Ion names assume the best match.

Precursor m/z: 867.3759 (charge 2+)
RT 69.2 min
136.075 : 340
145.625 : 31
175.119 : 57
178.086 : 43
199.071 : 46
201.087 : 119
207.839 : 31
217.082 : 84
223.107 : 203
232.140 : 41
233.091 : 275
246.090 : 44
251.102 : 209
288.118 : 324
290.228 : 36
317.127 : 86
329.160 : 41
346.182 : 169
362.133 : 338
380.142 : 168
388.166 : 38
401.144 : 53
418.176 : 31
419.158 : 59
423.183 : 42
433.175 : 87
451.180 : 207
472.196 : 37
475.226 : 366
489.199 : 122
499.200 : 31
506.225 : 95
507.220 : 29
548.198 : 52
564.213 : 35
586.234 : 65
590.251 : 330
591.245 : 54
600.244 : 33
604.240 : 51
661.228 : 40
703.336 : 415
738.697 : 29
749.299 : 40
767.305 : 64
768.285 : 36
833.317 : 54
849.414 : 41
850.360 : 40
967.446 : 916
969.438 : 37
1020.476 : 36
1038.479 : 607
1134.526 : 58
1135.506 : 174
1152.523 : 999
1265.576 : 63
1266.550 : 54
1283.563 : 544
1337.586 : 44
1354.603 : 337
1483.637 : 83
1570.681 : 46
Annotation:
ion	m/z
y10	1152.523
y8	967.446
y9	1038.479
y11	1283.563
y6	703.336
y4	475.226
Imm-Y	136.075
b3-18	362.133
y12	1354.603
y5	590.251
internal SEA	288.118
b2-18	233.091
b2	251.102
b4	451.180
a2	223.107
y10-17	1135.506
y3	346.182
b3	380.142
internal EA	201.087
b4-18	433.175
internal AMN	317.127
internal SE	217.082
y13	1483.637
b7	767.305
internal SEAM	419.158
y10-18	1134.526
y1	175.119
y11-17	1266.550
y14	1570.681
internal SE-18	199.071
y12-17	1337.586
internal MN	246.090
y2	232.140
y3-17	329.160
b7-18	749.299
internal AMNA	388.166
y9-18	1020.476
b5-18	564.213
internal MNAT	418.176
Candidate peptides: {"YSEAMNATYLDENGR": "confident"}
Modifications: none | Calculated mass: 1732.7363 Da | Matched intensity: 88% | Source protein: Proline--tRNA ligase (proS, A0ABN3Z888) | Location: 418-432

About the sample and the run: Biological source: Bacillus atrophaeus ATCC 9372. Experimental condition: strain: ATCC 9372; material: spores; extract: SDS-PAGE single band, trypsin digest. Proteolysis: trypsin. These spectra were measured on Q Exactive HF.